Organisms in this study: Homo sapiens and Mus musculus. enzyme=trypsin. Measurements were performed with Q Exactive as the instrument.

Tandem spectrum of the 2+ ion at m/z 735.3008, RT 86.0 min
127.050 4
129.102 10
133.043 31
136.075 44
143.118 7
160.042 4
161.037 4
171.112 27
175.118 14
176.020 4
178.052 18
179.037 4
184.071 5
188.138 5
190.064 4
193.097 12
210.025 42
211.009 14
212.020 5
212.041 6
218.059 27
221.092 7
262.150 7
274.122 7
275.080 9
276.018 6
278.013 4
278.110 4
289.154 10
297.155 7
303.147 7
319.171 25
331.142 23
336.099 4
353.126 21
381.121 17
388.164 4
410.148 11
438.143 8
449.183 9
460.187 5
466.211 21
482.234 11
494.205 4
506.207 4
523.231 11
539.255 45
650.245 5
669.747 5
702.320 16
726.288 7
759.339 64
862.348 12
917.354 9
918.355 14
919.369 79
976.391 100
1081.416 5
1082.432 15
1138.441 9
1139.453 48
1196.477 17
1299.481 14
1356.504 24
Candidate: GLGCGYGYGCGYGSR
Confidence: 0.95
Modified residues: none
Formula: C62H88N18O20S2
Calculated mass: 1468.5864 Da
Mass error: +0.5 ppm
Backbone bonds with an ion: 10 of 14
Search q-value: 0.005
Measured neutral mass: 1468.587 Da
Order taken from the database: G1-L2, G3-C4, Y8-C10
Explained peaks: 175.118 = y1, 262.150 = y2, 319.171 = y3, 482.234 = y4, 539.255 = y5, 862.348 = y8, 919.369 = y9, 460.187 = y9++, 1082.432 = y10, 1139.453 = y11, 1299.481 = y13, 650.245 = y13++, 171.112 = b2, 331.142 = b4, 388.164 = b5, 143.118 = a2, 303.147 = a4, 726.288 = prec-H2O++, 218.059 = internal GCG, 274.122 = internal LGC, 278.110 = internal GYG, 381.121 = internal GCGY, 136.075 = immonium Y